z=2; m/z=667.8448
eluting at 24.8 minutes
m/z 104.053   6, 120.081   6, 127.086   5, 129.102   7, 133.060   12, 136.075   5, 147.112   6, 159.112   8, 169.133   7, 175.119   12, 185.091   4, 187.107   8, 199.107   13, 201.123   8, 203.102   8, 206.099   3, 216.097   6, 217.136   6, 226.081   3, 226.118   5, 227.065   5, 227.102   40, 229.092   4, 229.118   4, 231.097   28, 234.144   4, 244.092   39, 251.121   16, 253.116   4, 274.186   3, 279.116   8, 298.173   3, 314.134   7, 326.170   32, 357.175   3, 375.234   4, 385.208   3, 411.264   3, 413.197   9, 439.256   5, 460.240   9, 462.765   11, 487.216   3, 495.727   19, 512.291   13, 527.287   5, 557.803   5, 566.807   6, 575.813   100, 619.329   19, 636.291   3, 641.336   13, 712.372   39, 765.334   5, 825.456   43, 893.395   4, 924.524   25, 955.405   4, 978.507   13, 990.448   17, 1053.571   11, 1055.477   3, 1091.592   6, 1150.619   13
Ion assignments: 147.11: y1, 978.51: y10, 1091.59: y11, 244.09: b2, 357.18: b3, 129.10: y1-18, 201.12: y2-17, 226.08: b2-18, 227.07: b2-17, 216.10: a2
Sequence: DQIGSSVESTIAK - good, 90%
PTMs: none
Monoisotopic mass: 1333.6725 Da
Matched intensity: 13%
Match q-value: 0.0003
Observed mass: 1333.675 Da

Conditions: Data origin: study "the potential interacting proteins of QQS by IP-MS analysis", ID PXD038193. The origin of the sample is Arabidopsis thaliana. Recorded for this sample: material: anthers; time: flower stage 12-15; genotype: QQS overexpression (35S:QQS-Flag); extract: anti-FLAG immunoprecipitation. Protease: trypsin. Spectra were acquired by HCD fragmentation; the instrument was LTQ.